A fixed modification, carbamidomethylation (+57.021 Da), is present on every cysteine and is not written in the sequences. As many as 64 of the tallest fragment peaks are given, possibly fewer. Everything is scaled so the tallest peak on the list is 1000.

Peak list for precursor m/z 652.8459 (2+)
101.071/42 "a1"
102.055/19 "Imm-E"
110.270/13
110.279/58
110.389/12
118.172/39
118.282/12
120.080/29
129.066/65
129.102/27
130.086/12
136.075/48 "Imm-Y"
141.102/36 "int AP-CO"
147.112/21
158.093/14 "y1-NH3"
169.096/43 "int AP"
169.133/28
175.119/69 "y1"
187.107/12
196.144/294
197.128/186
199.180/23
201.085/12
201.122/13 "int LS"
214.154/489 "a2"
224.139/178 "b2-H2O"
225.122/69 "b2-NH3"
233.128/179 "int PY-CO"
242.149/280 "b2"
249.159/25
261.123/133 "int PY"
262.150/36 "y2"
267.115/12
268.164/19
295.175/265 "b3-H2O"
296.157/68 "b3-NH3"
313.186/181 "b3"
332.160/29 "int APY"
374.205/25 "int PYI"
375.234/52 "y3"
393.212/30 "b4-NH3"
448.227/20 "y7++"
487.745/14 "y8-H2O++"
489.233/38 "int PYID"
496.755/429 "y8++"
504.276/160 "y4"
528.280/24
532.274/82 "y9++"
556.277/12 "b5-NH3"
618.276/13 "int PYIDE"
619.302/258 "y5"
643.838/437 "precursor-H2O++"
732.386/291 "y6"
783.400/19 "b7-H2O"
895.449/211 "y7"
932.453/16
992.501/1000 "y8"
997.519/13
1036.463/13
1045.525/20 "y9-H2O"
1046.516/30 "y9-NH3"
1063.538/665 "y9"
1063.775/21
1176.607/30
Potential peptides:
#1 QIAPYIDELSR - 99%
Modified residues: none | Chemical formula: C58H93N15O19 | Monoisotopic mass: 1303.6772 Da | Error: +0.0 ppm | Bonds covered: 9 of 10 | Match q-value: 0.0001 | Precursor neutral mass: 1303.677 Da | Residues the ladder does not order: Q1-I2

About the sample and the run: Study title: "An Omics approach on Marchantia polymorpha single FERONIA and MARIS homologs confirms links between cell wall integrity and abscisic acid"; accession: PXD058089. The analysed material came from Marchantia polymorpha. Sample details: run type: fraction series; material: thallus with rhizoids; pooled conditions: Tak-1, Tak-2, Mpfer-1, Mpmri-1; extract: strong cation exchange fractionation; fraction: SCX fraction 6. The digesting enzyme was trypsin. For these measurements the instrument was Q Exactive Plus and fragmentation was done by HCD.